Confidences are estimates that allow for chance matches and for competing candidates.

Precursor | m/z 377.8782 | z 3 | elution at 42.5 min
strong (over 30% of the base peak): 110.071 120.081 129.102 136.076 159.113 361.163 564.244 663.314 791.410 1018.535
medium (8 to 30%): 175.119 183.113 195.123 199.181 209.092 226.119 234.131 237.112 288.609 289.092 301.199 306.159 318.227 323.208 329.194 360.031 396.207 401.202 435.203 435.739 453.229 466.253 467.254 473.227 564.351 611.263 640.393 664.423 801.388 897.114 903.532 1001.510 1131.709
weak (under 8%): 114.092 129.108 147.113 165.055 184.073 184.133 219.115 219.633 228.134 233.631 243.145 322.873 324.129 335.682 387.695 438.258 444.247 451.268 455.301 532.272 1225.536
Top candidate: ILNKVEERM, near certain
Mods: none | Calculated monoisotopic mass: 1130.6118 Da | Error: +0.9 ppm | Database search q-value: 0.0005 | From protein: Spermine synthase (SMS, P52788) | Position in protein: 89-97 | Protein's organism: Homo sapiens
Peak annotations:
y2 +RM	306.159
y3 +E	435.203
y4 +E	564.244
y5 +V	663.314
y6 +K	791.410
y6^2	396.207
y7^2 +N	453.229
y8 +L	1018.535
y6-NH3^2	387.695
y8-NH3	1001.510
b3-H2O	323.208
a2	199.181
internal-LNKV	455.301
Likely interfering peptide: RTAHVILRY, 3+, precursor 376.89. Ions: b3 329.194, y3 451.268, b4 466.253, y4 564.351

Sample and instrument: The sample derives from Homo sapiens. Enzyme: none (no digestion step). The data come from Orbitrap Ascend.